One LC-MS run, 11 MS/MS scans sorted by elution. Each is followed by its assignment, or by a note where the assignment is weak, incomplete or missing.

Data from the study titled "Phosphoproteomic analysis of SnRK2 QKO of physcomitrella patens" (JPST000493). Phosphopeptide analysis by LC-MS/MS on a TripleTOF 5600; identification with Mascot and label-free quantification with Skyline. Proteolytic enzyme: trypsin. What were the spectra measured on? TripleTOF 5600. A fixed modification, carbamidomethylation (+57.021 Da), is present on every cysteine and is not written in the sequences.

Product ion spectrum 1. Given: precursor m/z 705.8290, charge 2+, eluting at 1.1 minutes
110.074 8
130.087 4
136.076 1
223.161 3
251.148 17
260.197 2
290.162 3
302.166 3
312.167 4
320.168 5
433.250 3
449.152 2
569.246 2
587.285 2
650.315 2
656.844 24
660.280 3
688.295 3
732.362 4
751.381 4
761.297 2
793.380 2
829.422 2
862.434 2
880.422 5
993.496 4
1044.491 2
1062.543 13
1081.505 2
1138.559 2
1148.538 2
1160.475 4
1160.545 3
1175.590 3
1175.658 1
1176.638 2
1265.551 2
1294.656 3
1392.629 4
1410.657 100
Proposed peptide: HLS[Phospho]LETSSESLK
Probability: 90%
Modified residues: phosphorylation on S3; Theoretical neutral mass: 1409.6439 Da
What each peak is:
260.197	y2
751.381	y7
880.422	y8
993.496	y9
251.148	b2
660.280	b5
130.087	y1-NH3
1062.543	y10-H3PO4
320.168	b3-H3PO4
433.250	b4-H3PO4
656.844	p-H3PO4++
110.074	Imm-H

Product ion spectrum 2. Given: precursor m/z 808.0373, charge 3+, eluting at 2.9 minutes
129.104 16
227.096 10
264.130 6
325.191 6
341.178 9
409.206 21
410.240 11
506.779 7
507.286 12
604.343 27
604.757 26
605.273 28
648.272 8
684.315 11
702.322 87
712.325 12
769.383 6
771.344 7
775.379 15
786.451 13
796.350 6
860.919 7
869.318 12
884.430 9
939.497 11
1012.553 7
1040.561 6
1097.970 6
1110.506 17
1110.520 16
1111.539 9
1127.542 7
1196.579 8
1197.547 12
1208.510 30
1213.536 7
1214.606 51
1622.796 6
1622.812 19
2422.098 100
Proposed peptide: VKPLNSGNETSSPELS[Phospho]PPPS[Phospho]PK
Probability: 90%
Modified residues: phosphorylation on S16 and phosphorylation on S20; Theoretical neutral mass: 2421.0866 Da
What each peak is:
605.273	y5
702.322	y6
869.318	y7
1208.510	y10
604.757	y10++
648.272	y11++
1097.970	y20++
939.497	b9
1214.606	b12
129.104	y1-H2O
410.240	y4-H3PO4
507.286	y5-H3PO4
604.343	y6-H3PO4
684.315	y6-H2O
771.344	y7-H3PO4
884.430	y8-H3PO4
1110.520	y10-H3PO4
1197.547	y11-H3PO4
1196.579	b12-H2O
1622.796	b16-H3PO4
775.379	p-H3PO4+++
2422.098	p
325.191	internal-PLN

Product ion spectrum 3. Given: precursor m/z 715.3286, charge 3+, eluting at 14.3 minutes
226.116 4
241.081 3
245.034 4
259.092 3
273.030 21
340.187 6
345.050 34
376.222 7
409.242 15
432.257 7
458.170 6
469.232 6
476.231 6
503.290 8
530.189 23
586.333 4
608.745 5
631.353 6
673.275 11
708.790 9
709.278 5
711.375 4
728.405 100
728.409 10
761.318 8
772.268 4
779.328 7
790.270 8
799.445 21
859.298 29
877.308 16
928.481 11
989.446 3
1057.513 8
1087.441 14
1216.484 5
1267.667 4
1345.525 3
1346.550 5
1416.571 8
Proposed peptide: RSSY[Phospho]SESPLEEAPQASVAR
Probability: 55%
Competing matches: RSS[Phospho]YSESPLEEAPQASVAR (20%); RS[Phospho]SYSESPLEEAPQASVAR (20%)
The site of the modification is ambiguous.
What each peak is (best match):
432.257	y4
503.290	y5
631.353	y6
728.405	y7
799.445	y8
928.481	y9
1057.513	y10
1267.667	y12
790.270	b6
877.308	b7
1087.441	b9
1216.484	b10
608.745	b10++
1345.525	b11
673.275	b11++
1416.571	b12
708.790	b12++
711.375	y7-NH3
772.268	b6-H2O
859.298	b7-H2O
226.116	internal-PQ
241.081	internal-EE-H2O
259.092	internal-EE
340.187	internal-PLE
469.232	internal-PLEE

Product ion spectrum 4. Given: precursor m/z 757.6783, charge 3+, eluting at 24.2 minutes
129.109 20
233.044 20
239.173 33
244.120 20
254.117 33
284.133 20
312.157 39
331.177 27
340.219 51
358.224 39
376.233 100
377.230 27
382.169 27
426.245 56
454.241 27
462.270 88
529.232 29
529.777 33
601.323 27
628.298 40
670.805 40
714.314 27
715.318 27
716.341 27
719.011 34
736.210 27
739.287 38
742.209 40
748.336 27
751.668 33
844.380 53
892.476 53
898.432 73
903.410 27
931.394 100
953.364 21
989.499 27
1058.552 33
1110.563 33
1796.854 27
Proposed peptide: NREEVSESPSS[Phospho]PPIFDSSVK
Probability: 75%
Competing matches: NREEVSESPSSPPIFDSS[Phospho]VK (5%); NREEVSESPSSPPIFDS[Phospho]SVK (5%)
The site of the modification is ambiguous.
What each peak is (best match):
892.476	y8
670.805	y12++
714.314	y13++
529.232	b4
628.298	b5
715.318	b6
844.380	b7
931.394	b8
1058.552	y10-H3PO4
529.777	y10-H3PO4++
903.410	a8
751.668	p-H2O+++

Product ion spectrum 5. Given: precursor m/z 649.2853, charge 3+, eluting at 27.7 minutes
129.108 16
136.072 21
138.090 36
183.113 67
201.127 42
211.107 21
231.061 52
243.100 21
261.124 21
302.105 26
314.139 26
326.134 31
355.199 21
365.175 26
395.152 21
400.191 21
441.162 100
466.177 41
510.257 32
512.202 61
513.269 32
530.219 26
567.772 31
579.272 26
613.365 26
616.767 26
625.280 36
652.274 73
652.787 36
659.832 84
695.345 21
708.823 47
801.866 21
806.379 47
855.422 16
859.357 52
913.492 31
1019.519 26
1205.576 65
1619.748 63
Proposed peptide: EVDDALADGRPYICGS[Phospho]K
Probability: 99%
Modified residues: phosphorylation on S16; Theoretical neutral mass: 1944.8289 Da
What each peak is:
616.767	y10++
652.274	y11++
708.823	y12++
801.866	y14++
859.357	y15++
530.219	b5
395.152	y6-H2O++
806.379	y7-H3PO4
1019.519	y9-H3PO4
510.257	y9-H3PO4++
567.772	y10-H3PO4++
1205.576	y11-H3PO4
659.832	y12-H3PO4++
695.345	y13-H3PO4++
1619.748	y15-H3PO4
211.107	b2-H2O
326.134	b3-H2O
441.162	b4-H2O
512.202	b5-H2O
625.280	b6-H2O
201.127	a2
231.061	internal-DD
261.124	internal-PY

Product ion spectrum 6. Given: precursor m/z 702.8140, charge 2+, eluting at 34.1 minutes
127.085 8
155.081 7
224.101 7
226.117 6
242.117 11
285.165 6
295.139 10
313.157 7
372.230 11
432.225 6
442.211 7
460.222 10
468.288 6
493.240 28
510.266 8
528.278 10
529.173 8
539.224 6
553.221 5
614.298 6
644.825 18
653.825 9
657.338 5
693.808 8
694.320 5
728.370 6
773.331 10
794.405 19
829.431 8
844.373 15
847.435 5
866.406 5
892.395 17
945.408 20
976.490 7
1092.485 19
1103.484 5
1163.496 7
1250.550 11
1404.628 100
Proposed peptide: GPSAFTAFSS[Phospho]PQK
Probability: 98%
Modified residues: phosphorylation on S10; Theoretical neutral mass: 1403.6122 Da
What each peak is:
372.230	y3
539.224	y4
773.331	y6
844.373	y7
945.408	y8
1092.485	y9
1163.496	y10
1250.550	y11
155.081	b2
242.117	b3
313.157	b4
460.222	b5
866.406	b9
528.278	y5-H3PO4
847.435	y8-H3PO4
224.101	b3-H2O
295.139	b4-H2O
442.211	b5-H2O
614.298	b7-H2O
127.085	a2
432.225	a5
653.825	p-H3PO4++
693.808	p-H2O++
1404.628	p

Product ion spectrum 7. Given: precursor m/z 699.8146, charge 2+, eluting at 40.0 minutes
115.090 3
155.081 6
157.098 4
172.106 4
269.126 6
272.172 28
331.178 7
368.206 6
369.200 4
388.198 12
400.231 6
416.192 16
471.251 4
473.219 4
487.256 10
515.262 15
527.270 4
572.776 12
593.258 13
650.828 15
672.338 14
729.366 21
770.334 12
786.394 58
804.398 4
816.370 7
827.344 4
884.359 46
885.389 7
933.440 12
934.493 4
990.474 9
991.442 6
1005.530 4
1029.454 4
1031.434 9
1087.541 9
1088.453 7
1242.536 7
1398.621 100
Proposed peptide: VGGPGFGGPSFS[Phospho]PR
Probability: 90%
Competing matches: VGGPGFGGPS[Phospho]FSPR (10%)
The site of the modification is ambiguous.
Modified residues: phosphorylation on S12; Theoretical neutral mass: 1397.6129 Da
What each peak is (best match):
272.172	y2
770.334	y6
827.344	y7
884.359	y8
1031.434	y9
1088.453	y10
593.258	y11++
1242.536	y12
157.098	b2
515.262	b6
672.338	y6-H3PO4
729.366	y7-H3PO4
786.394	y8-H3PO4
990.474	y10-H3PO4
1087.541	y11-H3PO4
572.776	y12-H3PO4++
650.828	p-H3PO4++
1398.621	p
155.081	internal-GP
269.126	internal-GGPG
416.192	internal-PGFGG

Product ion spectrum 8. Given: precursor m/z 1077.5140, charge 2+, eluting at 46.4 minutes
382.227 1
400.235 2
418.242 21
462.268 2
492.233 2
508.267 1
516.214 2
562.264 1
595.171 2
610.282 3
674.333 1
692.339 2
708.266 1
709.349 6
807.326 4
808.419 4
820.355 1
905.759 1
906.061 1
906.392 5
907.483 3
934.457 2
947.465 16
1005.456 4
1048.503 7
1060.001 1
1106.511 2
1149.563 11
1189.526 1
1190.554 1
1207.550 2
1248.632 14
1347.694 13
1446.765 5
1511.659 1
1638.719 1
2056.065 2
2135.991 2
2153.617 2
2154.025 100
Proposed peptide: SNS[Phospho]PELVVVTTPGTTVSEEK
Probability: 70%
Competing matches: S[Phospho]NSPELVVVTTPGTTVSEEK (20%)
The site of the modification is ambiguous.
What each peak is (best match):
492.233	y4
692.339	y6
947.465	y9
1048.503	y10
1149.563	y11
1248.632	y12
1347.694	y13
1446.765	y14
595.171	b5
708.266	b6
807.326	b7
906.392	b8
1005.456	b9
1106.511	b10
1207.550	b11
674.333	y6-H2O
610.282	b6-H3PO4
709.349	b7-H3PO4
808.419	b8-H3PO4
907.483	b9-H3PO4
1190.554	b11-NH3
2154.025	p

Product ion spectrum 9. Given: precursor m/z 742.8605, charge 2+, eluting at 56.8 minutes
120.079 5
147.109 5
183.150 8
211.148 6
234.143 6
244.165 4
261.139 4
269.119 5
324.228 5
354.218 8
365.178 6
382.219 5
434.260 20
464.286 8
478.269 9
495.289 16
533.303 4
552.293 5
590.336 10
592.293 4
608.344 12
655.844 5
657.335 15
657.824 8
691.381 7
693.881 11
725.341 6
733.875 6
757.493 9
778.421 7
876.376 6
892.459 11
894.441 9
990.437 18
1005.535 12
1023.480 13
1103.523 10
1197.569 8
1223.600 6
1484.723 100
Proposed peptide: GNPLLNSTGS[Phospho]FAVK
Probability: 85%
Competing matches: GNPLLNST[Phospho]GSFAVK (10%)
The site of the modification is ambiguous.
Modified residues: phosphorylation on S10; Theoretical neutral mass: 1483.7072 Da
What each peak is (best match):
464.286	y4
876.376	y8
990.437	y9
1103.523	y10
657.335	y12++
269.119	b3
495.289	b5
533.303	y5-H3PO4
590.336	y6-H3PO4
691.381	y7-H3PO4
778.421	y8-H3PO4
892.459	y9-H3PO4
1005.535	y10-H3PO4
608.344	y12-H3PO4++
365.178	b4-NH3
478.269	b5-NH3
693.881	p-H3PO4++
324.228	internal-PLL
120.079	Imm-F

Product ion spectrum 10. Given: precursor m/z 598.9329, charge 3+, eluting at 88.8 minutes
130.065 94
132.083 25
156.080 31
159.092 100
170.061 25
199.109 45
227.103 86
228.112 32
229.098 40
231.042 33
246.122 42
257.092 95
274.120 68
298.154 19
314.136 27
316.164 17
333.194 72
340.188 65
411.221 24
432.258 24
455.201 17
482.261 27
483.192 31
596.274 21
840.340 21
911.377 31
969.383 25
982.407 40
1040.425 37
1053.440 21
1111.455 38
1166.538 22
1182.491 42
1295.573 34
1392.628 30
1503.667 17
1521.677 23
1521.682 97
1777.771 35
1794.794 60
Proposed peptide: CISS[Phospho]RAGVEAAQNSHK
Probability: 50%
Competing matches: CIS[Phospho]SRAGVEAAQNSHK (35%)
The site of the modification is ambiguous.
What each peak is (best match):
1521.682	y14
274.120	b2
911.377	b8
1040.425	b9
1111.455	b10
1182.491	b11
596.274	y5-NH3
298.154	y5-H2O++
1503.667	y14-H2O
246.122	a2
1794.794	p

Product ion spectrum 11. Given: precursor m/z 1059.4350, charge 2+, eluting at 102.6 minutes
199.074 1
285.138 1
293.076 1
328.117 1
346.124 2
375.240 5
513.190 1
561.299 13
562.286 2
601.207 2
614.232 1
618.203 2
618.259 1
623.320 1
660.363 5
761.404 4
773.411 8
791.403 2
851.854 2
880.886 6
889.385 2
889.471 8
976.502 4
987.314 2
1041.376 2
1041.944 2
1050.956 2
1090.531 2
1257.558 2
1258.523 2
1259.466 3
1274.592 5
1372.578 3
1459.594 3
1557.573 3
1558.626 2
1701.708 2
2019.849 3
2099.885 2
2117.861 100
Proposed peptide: DTEANSQDS[Phospho]GGSGATVGESLR
Probability: 98%
Modified residues: phosphorylation on S9; Theoretical neutral mass: 2116.8546 Da
What each peak is:
375.240	y3
561.299	y5
660.363	y6
761.404	y7
889.471	y9
976.502	y10
1090.531	y12
1257.558	y13
1372.578	y14
1701.708	y17
346.124	b3
1557.573	b16
1274.592	y14-H3PO4
199.074	b2-H2O
328.117	b3-H2O
513.190	b5-H2O
601.207	b6-NH3
1259.466	b14-H3PO4
1459.594	b16-H3PO4
2117.861	p